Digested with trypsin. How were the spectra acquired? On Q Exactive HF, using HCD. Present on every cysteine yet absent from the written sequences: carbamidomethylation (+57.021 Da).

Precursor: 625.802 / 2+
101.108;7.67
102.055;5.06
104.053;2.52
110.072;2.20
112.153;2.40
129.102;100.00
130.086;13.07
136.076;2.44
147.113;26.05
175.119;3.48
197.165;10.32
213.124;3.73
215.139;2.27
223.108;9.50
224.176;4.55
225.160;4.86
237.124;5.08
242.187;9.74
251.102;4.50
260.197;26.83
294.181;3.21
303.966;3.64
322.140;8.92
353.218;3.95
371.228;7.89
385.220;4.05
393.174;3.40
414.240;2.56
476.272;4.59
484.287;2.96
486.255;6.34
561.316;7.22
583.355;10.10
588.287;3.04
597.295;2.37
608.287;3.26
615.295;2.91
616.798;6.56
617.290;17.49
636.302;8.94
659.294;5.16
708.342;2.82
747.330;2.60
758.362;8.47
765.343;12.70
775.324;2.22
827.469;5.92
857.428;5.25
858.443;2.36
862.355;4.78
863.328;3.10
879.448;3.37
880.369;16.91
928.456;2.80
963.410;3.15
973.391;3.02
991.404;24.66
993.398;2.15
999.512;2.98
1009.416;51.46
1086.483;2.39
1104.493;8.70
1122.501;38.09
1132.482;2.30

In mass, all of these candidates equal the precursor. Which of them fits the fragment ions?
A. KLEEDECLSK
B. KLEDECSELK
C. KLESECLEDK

It is B, KLEDECSELK. Counting the matched b and y ions gives 9 for A, 16 for B and 8 for C.

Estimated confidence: 99%
Annotated peaks:
101.108 a1
102.055 E immonium
129.102 y1-H2O
130.086 y1-NH3
147.113 y1
224.176 b2-H2O
225.160 b2-NH3
242.187 b2
260.197 y2
353.218 b3-H2O
371.228 b3
476.272 y4
486.255 b4
597.295 b5-H2O
615.295 b5
616.798 prec-H2O^2
617.290 prec-NH3^2
636.302 y5
747.330 y6-H2O
765.343 y6
775.324 b6
862.355 b7
880.369 y7
963.410 a8
973.391 b8-H2O
991.404 b8
1009.416 y8
1086.483 b9-H2O
1104.493 b9
1122.501 y9
Looks chimeric with: SYAAVVTNCHK, 2+, precursor 625.30. Ions: b2 251.102, b3 322.140, b4 393.174, y5 659.294, y6 758.362, y7 857.428